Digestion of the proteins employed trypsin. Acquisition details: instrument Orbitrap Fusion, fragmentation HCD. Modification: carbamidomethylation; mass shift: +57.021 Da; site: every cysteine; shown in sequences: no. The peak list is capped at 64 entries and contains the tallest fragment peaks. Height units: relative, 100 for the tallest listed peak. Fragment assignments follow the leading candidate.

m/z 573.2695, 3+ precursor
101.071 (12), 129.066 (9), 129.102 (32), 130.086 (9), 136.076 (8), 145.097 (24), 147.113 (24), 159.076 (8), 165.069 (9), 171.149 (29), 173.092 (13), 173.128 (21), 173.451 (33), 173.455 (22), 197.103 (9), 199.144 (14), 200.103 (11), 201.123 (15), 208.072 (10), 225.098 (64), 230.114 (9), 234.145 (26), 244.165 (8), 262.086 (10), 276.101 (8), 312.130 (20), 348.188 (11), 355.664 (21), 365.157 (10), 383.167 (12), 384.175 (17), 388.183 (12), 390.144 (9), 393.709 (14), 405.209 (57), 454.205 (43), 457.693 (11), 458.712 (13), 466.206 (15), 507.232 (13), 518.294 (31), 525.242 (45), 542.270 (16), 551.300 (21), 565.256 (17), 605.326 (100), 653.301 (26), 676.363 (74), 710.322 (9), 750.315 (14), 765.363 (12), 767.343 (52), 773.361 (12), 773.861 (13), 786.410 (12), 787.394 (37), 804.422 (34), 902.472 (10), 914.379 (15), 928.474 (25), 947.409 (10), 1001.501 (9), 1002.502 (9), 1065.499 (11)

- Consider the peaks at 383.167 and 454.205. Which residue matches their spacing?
  For a gap of 71.038, the match is alanine (A), with residue mass 71.037.

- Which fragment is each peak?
  m/z 101.071: imm. Q
m/z 129.102: y1-H2O
m/z 130.086: y1-NH3
m/z 147.113: y1
m/z 159.076: internal-SA
m/z 173.128: internal-SL-CO
m/z 197.103: a2
m/z 200.103: internal-AQ
m/z 201.123: internal-SL
m/z 225.098: b2
m/z 230.114: internal-SAA
m/z 234.145: y2
m/z 262.086: internal-GGM[+15.9949]
m/z 276.101: internal-M[+15.9949]Q
m/z 312.130: b3
m/z 348.188: y3
m/z 355.664: b8++
m/z 365.157: b4-H2O
m/z 383.167: b4
m/z 384.175: b9++
m/z 388.183: y4-NH3
m/z 390.144: internal-QGGM[+15.9949]
m/z 393.709: y8-H2O++
m/z 405.209: y4
m/z 454.205: b5
m/z 457.693: b10++
m/z 507.232: b6-H2O
m/z 518.294: y5
m/z 525.242: b6
m/z 605.326: y6
m/z 653.301: b7
m/z 676.363: y7
m/z 710.322: b8
m/z 750.315: b9-NH3
m/z 767.343: b9
m/z 786.410: y8-H2O
m/z 787.394: y8-NH3
m/z 804.422: y8
m/z 914.379: b10
m/z 1001.501: y11-CH4SO
m/z 1002.502: y11-CH4SO isotope
m/z 1065.499: y11

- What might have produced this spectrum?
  {"SHSAAAQGGM[+15.9949]QASLGNSK": "confident, 99%"}

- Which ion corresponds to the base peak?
  At m/z 605.326: y6, corresponding to the last 6 residues (SLGNSK), charge 1+.